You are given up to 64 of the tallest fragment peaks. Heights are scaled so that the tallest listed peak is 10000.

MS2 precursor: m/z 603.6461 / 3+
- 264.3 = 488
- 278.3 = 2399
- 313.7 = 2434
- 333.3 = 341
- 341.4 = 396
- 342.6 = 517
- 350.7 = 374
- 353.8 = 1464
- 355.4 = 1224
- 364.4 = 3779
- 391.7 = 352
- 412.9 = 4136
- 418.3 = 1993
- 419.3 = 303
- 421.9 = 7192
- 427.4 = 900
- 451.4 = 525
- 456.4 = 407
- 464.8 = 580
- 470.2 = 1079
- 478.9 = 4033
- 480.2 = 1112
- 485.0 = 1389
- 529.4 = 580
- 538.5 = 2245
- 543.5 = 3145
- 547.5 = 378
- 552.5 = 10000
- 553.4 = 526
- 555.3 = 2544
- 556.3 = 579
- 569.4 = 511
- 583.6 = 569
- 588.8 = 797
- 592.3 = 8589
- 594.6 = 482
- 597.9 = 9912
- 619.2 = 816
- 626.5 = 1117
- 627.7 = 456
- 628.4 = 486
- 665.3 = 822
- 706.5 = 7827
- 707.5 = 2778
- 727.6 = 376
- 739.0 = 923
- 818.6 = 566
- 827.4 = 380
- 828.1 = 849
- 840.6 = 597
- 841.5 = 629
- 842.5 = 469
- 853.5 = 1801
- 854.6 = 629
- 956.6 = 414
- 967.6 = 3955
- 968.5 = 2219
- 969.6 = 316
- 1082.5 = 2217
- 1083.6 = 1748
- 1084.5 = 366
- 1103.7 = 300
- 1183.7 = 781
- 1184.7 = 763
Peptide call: [TMTpro]-LHATN[Deamidated]NFPEFTGR (90%); else [TMTpro]-LHATNN[Deamidated]FPEFTGR (10%)
PTMs: a TMTpro tag on the N-terminus and deamidation on N5
Molecular formula: C75[13C]7H122N20[15N]2O24
Theoretical neutral mass: 1807.9178 Da
Error: -0.7 ppm
Intensity explained: 79%
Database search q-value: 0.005
Species: Streptomyces venezuelae
Fragment matches, taking the likeliest candidate: b2²⁺ = 278.3, b3²⁺ = 313.7, y3 = 333.3, y6²⁺ = 353.8, b4²⁺ = 364.4, b1 = 418.3, b1+i = 419.3, b5²⁺ = 421.9, y7²⁺ = 427.4, b6-H2O²⁺ or b6-NH3²⁺ = 470.2, b6²⁺ = 478.9, y4 = 480.2, b7-H2O²⁺ = 543.5, b7²⁺ = 552.5, b2 = 555.3, b2+i = 556.3, y10²⁺ = 592.3, p-H2O³⁺ = 597.9, b3 = 626.5, b9²⁺ = 665.3, y6 = 706.5, y6+i = 707.5, b4 = 727.6, b10²⁺ = 739.0, y7 = 853.5, y7+i = 854.6, b6 = 956.6, y8 = 967.6, y8+i = 968.5, y9 = 1082.5, y9+i = 1083.6, b7 = 1103.7

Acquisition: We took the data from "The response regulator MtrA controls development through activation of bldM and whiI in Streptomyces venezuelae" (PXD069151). Organism of origin: Streptomyces venezuelae. Recorded for this sample: strain: NRRL B-65442; material: mycelium from agar colonies; time: 5 days; mixed channels: wild type and mtrA deletion, each on MYM agar and R2YE agar; genome: NZ_CP018074.1. The protease here was trypsin. MS instrument: Orbitrap Eclipse | fragmentation: CID. Low-resolution MS/MS; allow 0.5 m/z on fragment masses.